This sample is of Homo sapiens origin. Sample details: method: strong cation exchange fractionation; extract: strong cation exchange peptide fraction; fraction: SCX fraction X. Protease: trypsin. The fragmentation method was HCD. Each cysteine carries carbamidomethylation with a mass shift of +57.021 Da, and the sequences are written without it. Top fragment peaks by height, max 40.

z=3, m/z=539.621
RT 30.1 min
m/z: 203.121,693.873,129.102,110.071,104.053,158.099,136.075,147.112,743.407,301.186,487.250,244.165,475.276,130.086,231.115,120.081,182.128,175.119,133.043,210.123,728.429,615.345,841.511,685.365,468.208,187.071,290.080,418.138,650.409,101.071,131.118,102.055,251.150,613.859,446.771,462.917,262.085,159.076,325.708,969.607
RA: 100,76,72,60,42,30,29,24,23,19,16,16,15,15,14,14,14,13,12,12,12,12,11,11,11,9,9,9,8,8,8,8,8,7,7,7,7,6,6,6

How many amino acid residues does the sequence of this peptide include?
14 residues.

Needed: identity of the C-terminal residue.
The residue is lysine (K).

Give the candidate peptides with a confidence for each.
1. MVCEQKLLKGEGPK (almost certain)

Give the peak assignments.
147.112: y1 | 244.165: y2 | 301.186: y3 | 487.250: y5 | 615.345: y6 | 728.429: y7 | 841.511: y8 | 969.607: y9 | 613.859: y11^2 | 693.873: y12^2 | 462.917: y12^3 | 743.407: y13^2 | 231.115: b2 | 129.102: y1-H2O | 130.086: y1-NH3 | 685.365: y12-NH3^2 | 203.121: a2 | 159.076: int. GE-CO | 187.071: int. GE | 262.085: int. CE-CO | 290.080: int. CE | 418.138: int. CEQ | 101.071: immonium Q | 102.055: immonium E | 104.053: immonium M | 133.043: immonium C(cam)